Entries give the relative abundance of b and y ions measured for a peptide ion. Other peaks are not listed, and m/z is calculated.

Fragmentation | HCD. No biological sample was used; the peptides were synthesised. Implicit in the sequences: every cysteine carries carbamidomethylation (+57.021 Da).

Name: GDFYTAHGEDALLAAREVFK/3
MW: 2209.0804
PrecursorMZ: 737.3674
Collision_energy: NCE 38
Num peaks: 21
147.113 62 y1+
173.056 7 b2+
197.128 9 y3++
294.181 35 y2+
320.124 40 b3+
393.250 8 y3+
678.393 6 y5+
709.886 9 y13++
749.430 30 y6+
778.415 50 y14++
792.331 7 b7+
813.934 9 y15++
820.468 100 y7+
909.426 9 b17++
933.552 89 y8+
1046.636 23 y9+
1093.422 19 b10+
1117.673 35 y10+
1164.459 31 b11+
1232.700 19 y11+
1418.764 43 y13+

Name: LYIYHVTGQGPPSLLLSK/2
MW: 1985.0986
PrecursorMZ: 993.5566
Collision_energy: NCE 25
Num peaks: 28
234.145 29 y2+
277.155 14 b2+
347.229 30 y3+
390.239 21 b3+
460.313 13 y4+
690.361 37 b5+
707.362 5 b13++
717.409 58 y14++
763.904 6 b14++
789.429 72 b6+
798.941 52 y15++
820.446 19 b15++
854.535 36 y8+
855.483 38 y16++
876.988 13 b16++
890.477 35 b7+
911.556 58 y9+
947.499 12 b8+
1039.615 6 y10+
1075.557 50 b9+
1096.636 44 y11+
1132.579 33 b10+
1197.684 100 y12+
1296.752 50 y13+
1433.811 29 y14+
1526.800 7 b14+
1639.884 14 b15+
1752.968 14 b16+

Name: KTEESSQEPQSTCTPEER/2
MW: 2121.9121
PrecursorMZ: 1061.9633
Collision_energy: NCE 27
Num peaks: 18
175.119 13 y1+
304.162 9 y2+
488.235 7 b4+
530.257 34 y4+
631.305 12 y5+
662.299 7 b6+
790.358 9 b7+
791.335 19 y6+
892.383 16 y7+
919.400 77 b8+
979.415 18 y8+
1144.512 8 b10+
1204.526 100 y10+
1333.569 26 y11+
1548.659 10 y13+
1593.670 6 b14+
1635.692 11 y14+
1994.824 7 y17+

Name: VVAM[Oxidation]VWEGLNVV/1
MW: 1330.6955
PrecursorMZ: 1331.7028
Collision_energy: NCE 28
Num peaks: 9
417.217 45 b4+
516.285 54 b5+
702.364 51 b6+
816.425 24 y7+
831.407 85 b7+
888.428 37 b8+
1001.512 60 b9+
1115.555 37 b10+
1214.624 100 b11+

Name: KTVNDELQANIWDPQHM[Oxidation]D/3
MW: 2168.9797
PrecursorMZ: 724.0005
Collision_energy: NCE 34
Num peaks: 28
134.045 5 y1+
230.150 2 b2+
281.080 11 y2+
322.129 12 y5++
329.218 5 b3+
344.169 4 b6++
379.642 2 y6++
400.711 8 b7++
418.139 63 y3+
443.261 4 b4+
464.740 11 b8++
500.259 9 b9++
546.198 5 y4+
557.280 2 b10++
558.288 17 b5+
613.822 8 b11++
643.250 100 y5+
687.331 48 b6+
706.862 3 b12++
758.277 25 y6+
764.376 2 b13++
800.415 42 b7+
928.473 23 b8+
944.357 26 y7+
999.511 17 b9+
1057.441 4 y8+
1113.553 23 b10+
1226.638 5 b11+